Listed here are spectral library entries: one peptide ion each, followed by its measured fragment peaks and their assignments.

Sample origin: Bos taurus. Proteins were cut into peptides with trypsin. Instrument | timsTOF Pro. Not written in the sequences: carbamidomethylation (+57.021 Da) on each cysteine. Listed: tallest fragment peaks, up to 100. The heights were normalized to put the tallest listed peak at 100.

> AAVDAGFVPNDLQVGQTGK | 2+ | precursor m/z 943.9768
1156.587 [100%] (y11)
731.366 [76%] (b8)
1886.939 [64%] (p)
632.297 [58%] (b7)
1886.931 [54%]
1255.653 [16%] (y12)
533.231 [16%]
589.328 [12%] (y6)
490.254 [11%] (y5)
1868.926 [11%]
703.372 [10%] (a8)
485.230 [9%] (b6)
561.261 [8%]
604.305 [8%] (a7)
1459.769 [7%] (y14)
713.355 [6%] (b8-H2O)
428.209 [6%] (b5)
660.331 [6%]
614.283 [6%] (b7-H2O)
685.343 [5%]
1645.802 [4%] (y16)
386.161 [4%]
584.297 [4%]
717.387 [4%] (y7)
446.241 [4%]
590.319 [4%]
616.344 [4%]
543.250 [3%]
642.311 [3%]
579.306 [3%]
375.193 [2%]
539.276 [2%]
1059.538 [2%] (y10)
1403.724 [2%]
516.227 [2%]
831.460 [2%]
568.266 [2%] (internal PNDLQ)
667.327 [2%]
530.258 [2%]
909.456 [2%]
391.158 [2%] (internal DAGF)
490.224 [2%]
587.278 [2%]
457.239 [2%] (a6)
440.213 [2%] (internal PNDL)
534.227 [2%]
329.144 [2%]
258.108 [2%]
357.168 [2%] (b4)
286.151 [2%]
732.343 [2%]
578.794 [2%] (y11²⁺)
719.384 [2%]
305.177 [1%] (y3)
732.835 [1%]
1460.736 [1%]
873.042 [1%]
686.304 [1%]
272.144 [1%]
731.280 [1%]
396.184 [1%]
462.192 [1%]
644.300 [1%]
509.275 [1%]
951.466 [1%]
957.448 [1%]
924.371 [1%]
643.331 [1%]
805.857 [1%]
830.469 [1%] (y8)
554.703 [1%]
1299.626 [1%]
526.287 [1%]
911.292 [1%]
1582.751 [1%] (b16)
441.209 [1%]
1139.562 [1%] (y11-NH3)
492.263 [1%]
853.383 [1%]
347.800 [1%]
868.760 [1%]
864.941 [1%]
757.375 [1%] (y15-NH3²⁺)
842.572 [1%]
657.900 [1%]
782.421 [1%]
418.199 [1%]
859.385 [1%]
986.490 [1%]
327.129 [1%] (internal PND)
590.286 [1%]
877.414 [1%]
515.264 [1%]
472.211 [1%]
473.252 [1%] (y9²⁺)
517.265 [1%]
917.437 [1%]
1256.481 [1%]
244.089 [1%] (internal DAG)
315.133 [1%]
Match confidence: very strong, 99%